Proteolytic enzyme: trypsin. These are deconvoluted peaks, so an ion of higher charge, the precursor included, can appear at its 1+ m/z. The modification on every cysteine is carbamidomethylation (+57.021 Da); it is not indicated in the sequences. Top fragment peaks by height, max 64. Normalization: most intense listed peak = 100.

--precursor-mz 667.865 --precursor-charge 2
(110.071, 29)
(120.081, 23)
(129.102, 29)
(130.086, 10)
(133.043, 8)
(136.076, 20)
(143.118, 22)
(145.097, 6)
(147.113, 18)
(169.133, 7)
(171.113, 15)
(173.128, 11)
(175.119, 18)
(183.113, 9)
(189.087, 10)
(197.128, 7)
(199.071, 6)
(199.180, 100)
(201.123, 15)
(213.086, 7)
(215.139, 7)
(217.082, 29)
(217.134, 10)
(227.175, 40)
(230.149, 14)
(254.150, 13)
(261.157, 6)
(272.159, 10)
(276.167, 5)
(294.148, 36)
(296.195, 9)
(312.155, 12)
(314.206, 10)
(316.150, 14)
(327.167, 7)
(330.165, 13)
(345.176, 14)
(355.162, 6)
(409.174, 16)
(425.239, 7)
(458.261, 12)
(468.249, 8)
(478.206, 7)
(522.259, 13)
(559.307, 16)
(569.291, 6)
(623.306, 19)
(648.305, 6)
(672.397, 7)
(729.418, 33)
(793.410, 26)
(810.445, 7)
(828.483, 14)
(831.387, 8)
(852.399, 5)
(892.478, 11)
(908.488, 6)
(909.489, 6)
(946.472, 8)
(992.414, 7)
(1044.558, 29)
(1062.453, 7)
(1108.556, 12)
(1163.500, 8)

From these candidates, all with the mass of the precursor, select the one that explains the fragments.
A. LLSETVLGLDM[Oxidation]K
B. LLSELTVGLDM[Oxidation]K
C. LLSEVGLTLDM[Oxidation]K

Option C, LLSEVGLTLDM[Oxidation]K. Matching the b and y ions to the spectrum gives 8 for A, 8 for B and 10 for C.

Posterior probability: 0.99
Assigned peaks:
  147.113 y1
  294.148 y2
  409.174 y3
  522.259 y4
  623.306 y5
  793.410 y7
  892.478 y8
  1108.556 y10
  227.175 b2
  314.206 b3
  129.102 y1-H2O
  130.086 y1-NH3
  230.149 y2-CH4SO
  345.176 y3-CH4SO
  458.261 y4-CH4SO
  559.307 y5-CH4SO
  828.483 y8-CH4SO
  1044.558 y10-CH4SO
  296.195 b3-H2O
  425.239 b4-H2O
  199.180 a2
  254.150 internal GLT-H2O
  272.159 internal GLT
  312.155 internal LSE-H2O
  316.150 internal SEV
  330.165 internal LSE